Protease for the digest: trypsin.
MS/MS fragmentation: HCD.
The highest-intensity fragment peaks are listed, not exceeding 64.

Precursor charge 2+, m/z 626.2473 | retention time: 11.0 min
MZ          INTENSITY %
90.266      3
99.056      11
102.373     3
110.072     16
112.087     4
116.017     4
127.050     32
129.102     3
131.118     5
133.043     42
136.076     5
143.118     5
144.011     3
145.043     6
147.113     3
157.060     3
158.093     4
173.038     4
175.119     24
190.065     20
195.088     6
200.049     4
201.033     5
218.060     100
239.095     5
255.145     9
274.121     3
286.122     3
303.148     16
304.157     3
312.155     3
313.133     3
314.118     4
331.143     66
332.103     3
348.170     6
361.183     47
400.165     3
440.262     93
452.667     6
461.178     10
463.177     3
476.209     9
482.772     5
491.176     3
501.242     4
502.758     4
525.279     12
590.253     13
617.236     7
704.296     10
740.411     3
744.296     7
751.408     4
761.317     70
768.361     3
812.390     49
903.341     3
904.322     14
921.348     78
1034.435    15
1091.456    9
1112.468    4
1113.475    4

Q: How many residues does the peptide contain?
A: A total of 11 residues.

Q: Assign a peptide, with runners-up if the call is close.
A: {"C[Carbamidomethyl]GLC[Carbamidomethyl]GNNDGER": "near certain, 99%"}

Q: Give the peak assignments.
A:
175.119 y1
361.183 y3
476.209 y4
590.253 y5
704.296 y6
761.317 y7
921.348 y8
461.178 y8(2+)
1034.435 y9
1091.456 y10
218.060 b2
331.143 b3
491.176 b4
158.093 y1-17
744.296 y7-17
903.341 y8-18
904.322 y8-17
452.667 y8-17(2+)
200.049 b2-18
313.133 b3-18
133.043 a1
190.065 a2
303.148 a3
463.177 a4
617.236 precursor-18(2+)
274.121 internal LC[Carbamidomethyl]
332.103 internal C[Carbamidomethyl]GN
112.087 immonium R-17

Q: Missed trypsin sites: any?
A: None present.

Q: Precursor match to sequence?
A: That is an error of +2.6 ppm, since the calculated m/z is 626.2457.

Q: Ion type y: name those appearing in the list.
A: y1, y3, y4, y5, y6, y7, y8, y9 and y10.

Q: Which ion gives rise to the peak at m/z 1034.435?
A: The ion y9 gives the peak at m/z 1034.435; it corresponds to the last 9 residues (LCGNNDGER), charge 1+.